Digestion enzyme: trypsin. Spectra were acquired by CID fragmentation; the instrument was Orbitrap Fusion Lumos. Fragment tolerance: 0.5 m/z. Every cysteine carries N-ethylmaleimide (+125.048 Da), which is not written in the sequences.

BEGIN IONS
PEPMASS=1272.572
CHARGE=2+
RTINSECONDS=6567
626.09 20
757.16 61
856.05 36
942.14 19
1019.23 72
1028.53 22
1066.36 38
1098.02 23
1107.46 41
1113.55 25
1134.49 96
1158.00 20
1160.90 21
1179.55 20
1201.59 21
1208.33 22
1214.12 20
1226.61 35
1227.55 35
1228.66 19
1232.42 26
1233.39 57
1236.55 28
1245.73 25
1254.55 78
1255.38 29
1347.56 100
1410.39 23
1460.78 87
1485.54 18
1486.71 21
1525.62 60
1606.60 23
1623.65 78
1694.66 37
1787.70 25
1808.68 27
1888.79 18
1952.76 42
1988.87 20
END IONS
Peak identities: y5 757.16, y6 +V 856.05, y7 +Y 1019.23, y8 +D 1134.49, y9 +V 1233.39, y10 +N 1347.56, y11 +L 1460.78, y12 +Y 1623.65, y13 +A 1694.66, y14 +N 1808.68, y16 +GS 1952.76, b13 1410.39, b14 +D 1525.62, b16 +YV 1787.70, y12-NH3 1606.60, b10-H2O 1066.36, b11-H2O 1179.55
Best hit: YPTETGSNAYLNVDYVM[+15.9949]NYWK
Posterior probability: 95%
Calculated monoisotopic mass: 2543.1315 Da
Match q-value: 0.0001